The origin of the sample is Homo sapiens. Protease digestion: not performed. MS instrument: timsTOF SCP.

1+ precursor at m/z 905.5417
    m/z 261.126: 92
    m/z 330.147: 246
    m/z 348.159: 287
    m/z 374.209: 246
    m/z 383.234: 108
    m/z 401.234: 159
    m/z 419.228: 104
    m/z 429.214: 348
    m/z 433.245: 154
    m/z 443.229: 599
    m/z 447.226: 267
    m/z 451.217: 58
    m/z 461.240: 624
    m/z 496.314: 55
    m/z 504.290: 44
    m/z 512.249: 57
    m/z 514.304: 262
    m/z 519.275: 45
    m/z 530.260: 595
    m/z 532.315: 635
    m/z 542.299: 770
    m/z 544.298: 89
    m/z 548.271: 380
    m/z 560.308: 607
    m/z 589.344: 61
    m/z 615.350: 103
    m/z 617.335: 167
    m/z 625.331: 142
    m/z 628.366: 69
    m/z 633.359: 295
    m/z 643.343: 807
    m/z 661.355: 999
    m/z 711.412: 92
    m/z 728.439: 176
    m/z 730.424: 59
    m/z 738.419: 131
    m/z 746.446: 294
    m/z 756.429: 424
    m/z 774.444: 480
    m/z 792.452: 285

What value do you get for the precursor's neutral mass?
Applying (m/z − 1.00728) × 1 yields 904.534 Da.

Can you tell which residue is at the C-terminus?
Leucine or isoleucine, L/I.

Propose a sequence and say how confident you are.
LPYSVTLI
Confidence: near certain
Next best: n/a

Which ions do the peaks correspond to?
| m/z | ion |
|---|---|
| 792.452 | y7 |
| 374.209 | b3 |
| 461.240 | b4 |
| 560.308 | b5 |
| 661.355 | b6 |
| 774.444 | b7 |
| 443.229 | b4-H2O |
| 542.299 | b5-H2O |
| 643.343 | b6-H2O |
| 756.429 | b7-H2O |
| 433.245 | a4 |
| 532.315 | a5 |
| 633.359 | a6 |
| 746.446 | a7 |
| 261.126 | PY internal |
| 330.147 | PYS-H2O internal |
| 348.159 | PYS internal |
| 401.234 | SVTL internal |
| 447.226 | PYSV internal |
| 451.217 | YSVT internal |
| 548.271 | PYSVT internal |